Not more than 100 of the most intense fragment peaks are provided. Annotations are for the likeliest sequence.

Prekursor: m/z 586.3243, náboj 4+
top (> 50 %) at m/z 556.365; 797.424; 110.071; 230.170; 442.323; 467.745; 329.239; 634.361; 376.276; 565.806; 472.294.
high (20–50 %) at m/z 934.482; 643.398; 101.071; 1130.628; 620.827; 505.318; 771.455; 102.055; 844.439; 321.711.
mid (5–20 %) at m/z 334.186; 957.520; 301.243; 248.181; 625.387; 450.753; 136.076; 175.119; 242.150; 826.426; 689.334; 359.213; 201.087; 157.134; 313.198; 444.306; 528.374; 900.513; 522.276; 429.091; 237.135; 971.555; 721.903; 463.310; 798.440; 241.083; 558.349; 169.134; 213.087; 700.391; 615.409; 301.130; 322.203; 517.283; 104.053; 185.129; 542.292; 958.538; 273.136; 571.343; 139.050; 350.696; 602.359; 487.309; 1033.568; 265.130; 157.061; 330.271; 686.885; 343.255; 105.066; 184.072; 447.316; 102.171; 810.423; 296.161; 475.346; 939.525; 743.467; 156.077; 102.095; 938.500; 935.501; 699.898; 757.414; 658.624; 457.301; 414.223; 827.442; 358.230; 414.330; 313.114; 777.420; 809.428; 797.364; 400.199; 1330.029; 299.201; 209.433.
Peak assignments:
376.276	y1
505.318	y2
634.361	y3
797.424	y4
934.482	y5
467.745	y5^2
517.283	y6^2
565.806	y7^2
721.903	y10^2
329.239	b1
442.323	b2
556.365	b3
643.398	b4
771.455	b5
487.309	y2-18
620.827	y8-18^2
625.387	b4-18
301.243	a1
414.330	a2
528.374	a3
157.134	internal AL-28
185.129	internal AL
201.087	internal EA
237.135	internal VH
242.150	internal LQ
273.136	internal HY-28
301.130	internal HY
334.186	internal PVH
400.199	internal VHY
101.071	imm. Q
102.055	imm. E
110.071	imm. H
136.076	imm. Y
230.170	tag ion
Candidate sequences: {"[TMT6plex]-VLNSQEALQPVHYEEK[TMT6plex]": "secure, 99%"}
Modified residues: a TMT 6/10/11-plex tag on the N-terminus and a TMT 6/10/11-plex tag on K16; Monoisotopic mass: 2341.2684 Da; Explained intensity: 62%; Cleavages seen: 13 of 15; From protein: Amine oxidase [flavin-containing] B (Maob, P19643); Position in protein: 371-386; Protein's organism: Rattus norvegicus; Precursor neutral mass: 2341.268 Da; Order taken from the database: A7-Q9

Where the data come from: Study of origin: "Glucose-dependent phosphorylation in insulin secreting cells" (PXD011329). Organism(s): Rattus norvegicus. Sample conditions: strain: INS-1E; material: cell lysate; medium: Krebs-Ringer bicarbonate HEPES buffer; multiplexed conditions: high glucose 16.7 mM and low glucose 2.5 mM at 5, 30 and 60 min. The protease here was trypsin. Spectrometer: LTQ Orbitrap Elite.